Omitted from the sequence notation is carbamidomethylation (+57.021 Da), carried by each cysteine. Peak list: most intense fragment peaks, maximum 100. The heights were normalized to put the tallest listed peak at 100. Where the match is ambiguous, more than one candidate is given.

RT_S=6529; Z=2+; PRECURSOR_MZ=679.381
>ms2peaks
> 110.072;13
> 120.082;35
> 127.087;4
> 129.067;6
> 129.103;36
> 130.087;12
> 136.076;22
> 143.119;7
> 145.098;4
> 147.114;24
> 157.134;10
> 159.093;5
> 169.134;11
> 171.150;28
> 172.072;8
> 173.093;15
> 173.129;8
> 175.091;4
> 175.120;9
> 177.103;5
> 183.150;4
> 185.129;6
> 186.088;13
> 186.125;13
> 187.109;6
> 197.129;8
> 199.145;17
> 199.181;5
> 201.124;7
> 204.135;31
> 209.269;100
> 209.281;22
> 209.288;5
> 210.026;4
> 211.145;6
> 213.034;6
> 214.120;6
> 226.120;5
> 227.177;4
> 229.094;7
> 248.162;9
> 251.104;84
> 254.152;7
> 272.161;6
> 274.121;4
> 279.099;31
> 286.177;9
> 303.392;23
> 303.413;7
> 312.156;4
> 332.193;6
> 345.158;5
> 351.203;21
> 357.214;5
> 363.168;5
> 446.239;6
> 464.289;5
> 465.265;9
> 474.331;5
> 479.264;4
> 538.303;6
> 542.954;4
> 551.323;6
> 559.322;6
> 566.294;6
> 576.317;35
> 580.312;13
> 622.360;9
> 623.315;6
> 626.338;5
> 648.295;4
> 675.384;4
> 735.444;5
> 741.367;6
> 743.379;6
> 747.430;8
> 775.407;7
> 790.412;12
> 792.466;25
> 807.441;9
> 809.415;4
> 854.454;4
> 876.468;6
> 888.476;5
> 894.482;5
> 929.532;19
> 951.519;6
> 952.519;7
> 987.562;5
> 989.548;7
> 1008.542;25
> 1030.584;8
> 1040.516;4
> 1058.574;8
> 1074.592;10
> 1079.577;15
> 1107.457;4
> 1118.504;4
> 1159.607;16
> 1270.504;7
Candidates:
- VVTEHGIASLFGK (prob. 99%)
Elemental formula: C62H100N16O18; Calculated mass: 1356.7402 Da; Matched intensity: 36%; Protein: GM14349p (anon-WO0153538.36, Q9VAC1); Residues: 429-441; Organism: Drosophila melanogaster; Cleavage: one end was not made by the enzyme; Stretches of unproven order: none
Assignments: 129.103 = y(1)-H2O, 120.082 = imm(F), 204.135 = y(2), 171.150 = a(2), 792.466 = y(8), 147.114 = y(1), 351.203 = y(3), 929.532 = y(9), 199.145 = b(2), 1159.607 = y(11), 580.312 = y(11)++, 110.072 = imm(H), 186.125 = y(2)-H2O, 130.087 = y(1)-NH3, 465.265 = y(9)++, 622.360 = y(6), 807.441 = b(8), 1058.574 = y(10), 989.548 = b(10)-H2O, 254.152 = internal-IAS-H2O, 187.109 = y(2)-NH3, 551.323 = y(5), 876.468 = b(9)-H2O, 538.303 = a(5), 272.161 = internal-IAS, 566.294 = b(5), 623.315 = b(6), 735.444 = y(7), 894.482 = b(9), 464.289 = y(4)

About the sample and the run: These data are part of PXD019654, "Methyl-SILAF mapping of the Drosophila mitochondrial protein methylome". Organism of origin: Drosophila melanogaster. Peptides were produced with trypsin as the protease. Fragmented using HCD.